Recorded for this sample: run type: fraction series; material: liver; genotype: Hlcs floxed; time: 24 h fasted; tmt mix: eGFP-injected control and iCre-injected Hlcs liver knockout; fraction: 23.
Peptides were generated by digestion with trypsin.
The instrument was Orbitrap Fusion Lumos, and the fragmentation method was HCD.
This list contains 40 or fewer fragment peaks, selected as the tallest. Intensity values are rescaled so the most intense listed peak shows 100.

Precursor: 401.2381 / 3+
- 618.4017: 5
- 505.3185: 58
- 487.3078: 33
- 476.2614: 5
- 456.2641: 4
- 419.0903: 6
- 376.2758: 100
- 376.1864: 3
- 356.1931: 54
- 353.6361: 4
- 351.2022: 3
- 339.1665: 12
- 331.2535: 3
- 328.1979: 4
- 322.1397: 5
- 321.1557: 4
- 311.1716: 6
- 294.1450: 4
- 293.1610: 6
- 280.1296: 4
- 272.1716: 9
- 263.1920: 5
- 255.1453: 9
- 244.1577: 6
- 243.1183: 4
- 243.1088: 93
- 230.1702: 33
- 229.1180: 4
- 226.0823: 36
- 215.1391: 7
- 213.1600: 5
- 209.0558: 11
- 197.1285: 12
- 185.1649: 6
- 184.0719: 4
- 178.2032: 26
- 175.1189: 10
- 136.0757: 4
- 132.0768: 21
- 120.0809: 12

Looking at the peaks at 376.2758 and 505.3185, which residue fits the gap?
Here the gap is 129.0427, a match for glutamate (E) with its residue mass of 129.0426.

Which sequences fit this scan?
NQLVEIEK[+229.1629]
Assignment confidence: confident

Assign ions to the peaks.
185.1649 (int(LV-CO)); 213.1600 (int(LV)); 226.0823 (b2-NH3); 229.1180 (int(VE)); 230.1702 (tag ion); 243.1088 (b2); 244.1577 (y2-H2O(2+)); 328.1979 (a3); 339.1665 (b3-NH3); 356.1931 (b3); 376.2758 (y1); 487.3078 (y2-H2O); 505.3185 (y2); 618.4017 (y3)

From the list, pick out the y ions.
y1, y2 and y3.

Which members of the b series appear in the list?
b2 and b3.

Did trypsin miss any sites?
It has none.

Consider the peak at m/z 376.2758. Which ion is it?
The m/z 376.2758 peak is y1, meaning the last residue (K), charge 1+.